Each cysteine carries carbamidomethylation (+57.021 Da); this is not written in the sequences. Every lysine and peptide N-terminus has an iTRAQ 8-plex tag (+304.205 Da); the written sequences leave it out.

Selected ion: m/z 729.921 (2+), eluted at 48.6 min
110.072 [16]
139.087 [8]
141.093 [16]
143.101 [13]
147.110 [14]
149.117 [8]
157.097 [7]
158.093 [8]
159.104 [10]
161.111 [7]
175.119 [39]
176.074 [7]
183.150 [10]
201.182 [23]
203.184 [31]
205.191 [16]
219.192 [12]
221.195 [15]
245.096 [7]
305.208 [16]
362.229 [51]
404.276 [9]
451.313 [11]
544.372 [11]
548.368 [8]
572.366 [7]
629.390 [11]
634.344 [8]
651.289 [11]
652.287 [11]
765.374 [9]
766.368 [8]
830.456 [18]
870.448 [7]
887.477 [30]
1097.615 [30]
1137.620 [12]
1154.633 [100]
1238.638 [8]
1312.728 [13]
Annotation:
m/z 175.12: y1
m/z 634.34: y6
m/z 830.46: y8
m/z 887.48: y9
m/z 1097.62: y11
m/z 362.23: b1
m/z 572.37: b3
m/z 629.39: b4
m/z 158.09: y1-NH3
m/z 870.45: y9-NH3
m/z 544.37: a3
Matches:
  GPIGPVGSAMLR (highly likely, 90%)
Modifications: only the fixed ones
Theoretical neutral mass: 1457.8331 Da
Intensity explained: 34%
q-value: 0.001

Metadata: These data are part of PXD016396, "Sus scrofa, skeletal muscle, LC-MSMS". This one is from Sus scrofa domesticus. Digestion: trypsin. These are HCD spectra acquired on Orbitrap Fusion.